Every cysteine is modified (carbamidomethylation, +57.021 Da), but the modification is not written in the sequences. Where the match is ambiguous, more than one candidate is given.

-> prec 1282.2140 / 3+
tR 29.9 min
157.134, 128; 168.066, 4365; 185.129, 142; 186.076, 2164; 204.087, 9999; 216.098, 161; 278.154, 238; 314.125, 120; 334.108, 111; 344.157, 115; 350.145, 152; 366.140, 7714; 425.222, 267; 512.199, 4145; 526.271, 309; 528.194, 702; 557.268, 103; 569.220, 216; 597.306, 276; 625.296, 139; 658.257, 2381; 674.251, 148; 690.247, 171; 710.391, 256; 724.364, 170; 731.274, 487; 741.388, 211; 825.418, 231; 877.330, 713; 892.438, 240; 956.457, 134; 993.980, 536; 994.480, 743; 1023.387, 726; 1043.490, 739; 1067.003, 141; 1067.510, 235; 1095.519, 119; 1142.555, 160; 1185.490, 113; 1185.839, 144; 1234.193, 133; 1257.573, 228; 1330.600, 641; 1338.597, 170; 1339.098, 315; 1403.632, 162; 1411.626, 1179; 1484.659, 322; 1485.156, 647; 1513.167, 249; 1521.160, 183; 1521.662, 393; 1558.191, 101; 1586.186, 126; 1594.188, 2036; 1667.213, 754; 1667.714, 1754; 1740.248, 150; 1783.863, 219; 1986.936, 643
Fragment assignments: 278.154 [y2]; 425.222 [y3]; 526.271 [y4]; 597.306 [y5]; 710.391 [y6]; 825.418 [y7]; 956.457 [y8]; 1043.490 [y9]; 1142.555 [y10]; 185.129 [b2]; 741.388 [b7]; 625.296 [b6-NH3]; 724.364 [b7-NH3]; 157.134 [a2]; 168.066 [ox HexNAc-2H2O]; 186.076 [ox HexNAc-H2O]; 204.087 [ox HexNAc]; 366.140 [ox HexHexNAc]; 512.199 [ox HexHexNAcFuc]; 528.194 [ox Hex2HexNAc]; 892.438 [Y0²⁺]; 993.980 [Y1²⁺]; 1067.003 [Y1+Fuc²⁺]; 1095.519 [Y2²⁺]; 1257.573 [Y4²⁺]; 1338.597 [Y5²⁺]; 1783.863 [Y0]; 1986.936 [Y1]; 216.098 [internal SQ]; 334.108 [internal SMD]; 344.157 [internal SQQ]; 994.480 [Y1²⁺ iso1]; 1067.510 [Y1+Fuc²⁺ iso1]; 1339.098 [Y5²⁺ iso1]
Possible identities:
* ALSQQNVSMDLATFMK with an N-glycan of about 2061 Da, composition not settled (prob. 0.90)

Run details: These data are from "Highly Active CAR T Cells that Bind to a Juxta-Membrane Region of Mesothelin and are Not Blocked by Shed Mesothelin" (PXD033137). Species of origin: Homo sapiens. Experimental condition: extract: anti-MSLN affinity-purified shed MSLN, trypsin digest; fraction: fraction 5. For digestion, trypsin was used. Mass spectrometer used: Orbitrap Fusion.